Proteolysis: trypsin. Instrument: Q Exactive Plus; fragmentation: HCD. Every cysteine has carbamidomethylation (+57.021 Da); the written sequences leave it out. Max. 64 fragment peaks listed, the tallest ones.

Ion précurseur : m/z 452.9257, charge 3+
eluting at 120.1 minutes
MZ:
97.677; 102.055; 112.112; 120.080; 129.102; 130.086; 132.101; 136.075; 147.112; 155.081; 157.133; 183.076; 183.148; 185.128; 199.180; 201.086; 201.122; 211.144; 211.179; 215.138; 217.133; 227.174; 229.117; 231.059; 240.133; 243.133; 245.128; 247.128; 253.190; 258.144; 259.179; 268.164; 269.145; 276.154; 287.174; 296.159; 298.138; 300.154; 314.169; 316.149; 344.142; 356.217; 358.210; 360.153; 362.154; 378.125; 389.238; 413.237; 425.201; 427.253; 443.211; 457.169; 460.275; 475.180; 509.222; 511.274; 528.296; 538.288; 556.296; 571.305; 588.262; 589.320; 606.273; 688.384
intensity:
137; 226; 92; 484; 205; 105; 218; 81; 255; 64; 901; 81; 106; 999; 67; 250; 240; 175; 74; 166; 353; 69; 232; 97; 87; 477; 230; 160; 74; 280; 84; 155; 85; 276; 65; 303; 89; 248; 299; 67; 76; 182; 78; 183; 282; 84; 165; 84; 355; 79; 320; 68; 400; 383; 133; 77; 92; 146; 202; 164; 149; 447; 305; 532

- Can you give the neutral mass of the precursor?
  1355.755 Da, the result of (m/z minus 1.00728) times 3.

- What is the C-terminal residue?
  Residue: lysine (K).

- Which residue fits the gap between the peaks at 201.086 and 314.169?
  A residue mass of 113.084, that of leucine or isoleucine (L/I), matches the observed gap of 113.083.

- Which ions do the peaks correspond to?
  147.112 y1 +K, 276.154 y2 +E, 389.238 y3 +I, 460.275 y4 +A, 589.320 y5 +E, 688.384 y6 +V, 201.086 b2 +EA, 314.169 b3 +L, 443.211 b4 +E, 556.296 b5 +L, 129.102 y1-H2O, 130.086 y1-NH3, 258.144 y2-H2O, 571.305 y5-H2O, 183.076 b2-H2O, 296.159 b3-H2O, 425.201 b4-H2O, 538.288 b5-H2O, 102.055 a1, 300.154 internal VEA, 356.217 internal LEL, 413.237 internal IVEA, 427.253 internal ALEL

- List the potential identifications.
  EALELIVEAIEK, probability 99%